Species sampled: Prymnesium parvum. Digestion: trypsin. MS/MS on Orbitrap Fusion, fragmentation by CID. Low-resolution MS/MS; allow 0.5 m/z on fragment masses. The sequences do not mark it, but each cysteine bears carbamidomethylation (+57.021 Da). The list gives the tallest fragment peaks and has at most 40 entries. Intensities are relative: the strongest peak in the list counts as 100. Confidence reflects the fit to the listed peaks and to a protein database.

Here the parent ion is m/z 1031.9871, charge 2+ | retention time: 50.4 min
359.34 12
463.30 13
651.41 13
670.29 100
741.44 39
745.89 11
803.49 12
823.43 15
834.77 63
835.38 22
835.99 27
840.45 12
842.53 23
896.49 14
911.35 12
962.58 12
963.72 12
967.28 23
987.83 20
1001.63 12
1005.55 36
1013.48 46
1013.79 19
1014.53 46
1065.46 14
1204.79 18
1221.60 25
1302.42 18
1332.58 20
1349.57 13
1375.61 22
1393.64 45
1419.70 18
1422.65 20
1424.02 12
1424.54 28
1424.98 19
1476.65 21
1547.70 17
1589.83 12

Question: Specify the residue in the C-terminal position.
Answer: Arginine, i.e. R.

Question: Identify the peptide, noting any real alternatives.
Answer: AQSASAAGSGAQAYTAPVDSPR
How sure: very high

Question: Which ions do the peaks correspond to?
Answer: 359.34 y3, 670.29 y6, 741.44 y7, 842.53 y8, 1005.55 y9, 1204.79 y11, 1332.58 y13, 1419.70 y14, 1476.65 y15, 1547.70 y16, 1221.60 b14, 1393.64 b16, 1589.83 b18, 1375.61 b16-H2O

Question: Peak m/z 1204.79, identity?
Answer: The ion y11 accounts for m/z 1204.79: the last 11 residues (QAYTAPVDSPR), charge 1+.

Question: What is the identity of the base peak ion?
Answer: mz=670.29; ion=y6; description=the last 6 residues (PVDSPR), charge 1+